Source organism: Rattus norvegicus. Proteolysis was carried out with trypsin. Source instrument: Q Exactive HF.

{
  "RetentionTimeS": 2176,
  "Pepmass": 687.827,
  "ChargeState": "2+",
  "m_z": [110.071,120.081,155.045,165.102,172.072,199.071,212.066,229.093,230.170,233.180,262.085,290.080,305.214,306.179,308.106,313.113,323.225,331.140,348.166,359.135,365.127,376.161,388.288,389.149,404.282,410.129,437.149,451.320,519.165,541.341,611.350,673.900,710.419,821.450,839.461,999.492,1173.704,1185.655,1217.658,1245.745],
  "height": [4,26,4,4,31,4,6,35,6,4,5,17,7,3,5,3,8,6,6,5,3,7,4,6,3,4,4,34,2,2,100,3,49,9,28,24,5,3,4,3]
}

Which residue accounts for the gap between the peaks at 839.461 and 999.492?
Subtraction gives 160.031, which matches the residue mass of cysteine (C) with carbamidomethylation (160.031).

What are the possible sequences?
NGGFC(cam)EVC(cam)K(tmtpro) (99%)

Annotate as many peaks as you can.
451.320: y1 +K(tmtpro)
611.350: y2 +C(cam)
710.419: y3 +V
839.461: y4 +E
999.492: y5 +C(cam)
172.072: b2 +NG
229.093: b3 +G
376.161: b4 +F
821.450: y4-H2O
155.045: b2-NH3
212.066: b3-NH3
359.135: b4-NH3
519.165: b5-NH3
348.166: a4
262.085: internal C(cam)E-CO
290.080: internal C(cam)E
308.106: internal FC(cam)
365.127: internal GFC(cam)
389.149: internal C(cam)EV
437.149: internal FC(cam)E
120.081: F immonium
305.214: tag ion